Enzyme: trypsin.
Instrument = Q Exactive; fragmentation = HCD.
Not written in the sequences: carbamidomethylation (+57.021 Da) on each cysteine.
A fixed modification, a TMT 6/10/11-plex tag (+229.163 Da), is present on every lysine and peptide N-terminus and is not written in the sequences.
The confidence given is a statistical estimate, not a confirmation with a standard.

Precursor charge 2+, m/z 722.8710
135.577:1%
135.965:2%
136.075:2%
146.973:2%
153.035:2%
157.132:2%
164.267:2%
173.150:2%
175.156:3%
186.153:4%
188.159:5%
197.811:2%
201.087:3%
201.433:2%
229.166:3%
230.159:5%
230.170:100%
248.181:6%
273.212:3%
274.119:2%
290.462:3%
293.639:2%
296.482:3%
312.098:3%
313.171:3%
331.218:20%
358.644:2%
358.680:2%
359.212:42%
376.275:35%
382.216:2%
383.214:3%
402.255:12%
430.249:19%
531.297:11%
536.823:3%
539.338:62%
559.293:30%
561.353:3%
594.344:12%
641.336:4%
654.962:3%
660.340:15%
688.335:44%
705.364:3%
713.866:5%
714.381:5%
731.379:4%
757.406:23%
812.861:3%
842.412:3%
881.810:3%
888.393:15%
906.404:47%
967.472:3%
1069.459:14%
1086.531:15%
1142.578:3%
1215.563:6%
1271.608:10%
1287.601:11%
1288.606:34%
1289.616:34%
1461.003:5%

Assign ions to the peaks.
imm. Y	136.075
int. EA	201.087
cleaved tag	230.170
a_1	331.218
b_1	359.212
y_1	376.275
a_3	531.297
y_2	539.338
b_3	559.293
a_4	660.340
b_4	688.335
precursor-H2O^2+	713.866
y_4	757.406
b_6-CH4SO	842.412
b_6-H2O	888.393
b_6	906.404
y_7	1086.531

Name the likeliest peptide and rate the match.
  EEAEM(ox)AYK, fairly high, 90%

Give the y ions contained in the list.
y1, y2, y4 and y7.